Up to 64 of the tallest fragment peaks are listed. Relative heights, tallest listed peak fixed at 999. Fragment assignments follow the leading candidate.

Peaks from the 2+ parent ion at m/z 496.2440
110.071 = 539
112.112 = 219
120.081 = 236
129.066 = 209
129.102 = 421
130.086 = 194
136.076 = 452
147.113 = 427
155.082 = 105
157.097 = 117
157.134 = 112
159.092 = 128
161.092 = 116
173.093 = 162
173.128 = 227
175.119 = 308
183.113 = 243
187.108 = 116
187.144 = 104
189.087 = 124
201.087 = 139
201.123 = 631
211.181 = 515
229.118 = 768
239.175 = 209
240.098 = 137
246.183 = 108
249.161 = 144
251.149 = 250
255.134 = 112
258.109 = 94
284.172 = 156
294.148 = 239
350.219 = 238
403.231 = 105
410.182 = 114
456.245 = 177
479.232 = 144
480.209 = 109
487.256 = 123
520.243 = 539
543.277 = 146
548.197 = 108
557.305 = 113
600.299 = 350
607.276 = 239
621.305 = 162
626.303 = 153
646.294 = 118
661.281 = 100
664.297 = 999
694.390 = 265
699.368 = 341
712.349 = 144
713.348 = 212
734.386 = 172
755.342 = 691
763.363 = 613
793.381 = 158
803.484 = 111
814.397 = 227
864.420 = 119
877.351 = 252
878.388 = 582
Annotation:
ion	m/z
y1	147.113
y2	294.148
y4	520.243
y5	607.276
y6	664.297
y7	763.363
y8	878.388
b2	229.118
y1-H2O	129.102
y1-NH3	130.086
y4-CH4SO	456.245
y5-CH4SO	543.277
y6-CH4SO	600.299
y7-CH4SO	699.368
y8-CH4SO	814.397
a2	201.123
Interpretation: LDVGSPEM[Oxidation]K
Match confidence: 99%
Runners-up: none found
Formula: C41H70N10O16S | Calculated mass: 990.4692 Da | Precursor mass error: +4.3 ppm | Explained intensity: 43% | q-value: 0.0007 | Measured neutral mass: 990.473 Da | Residues the ladder does not order: P6-E7

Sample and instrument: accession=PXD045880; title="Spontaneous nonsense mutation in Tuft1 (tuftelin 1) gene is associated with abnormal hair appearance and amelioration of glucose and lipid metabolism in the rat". Organism of origin: Rattus norvegicus. Conditions of this sample: strain: BXH6 recombinant inbred; material: liver; genotype: Tuft1 nonsense mutant. Protein digestion was performed with trypsin. The peptide ions were fragmented by HCD; the mass spectrometer was Orbitrap Exploris 480.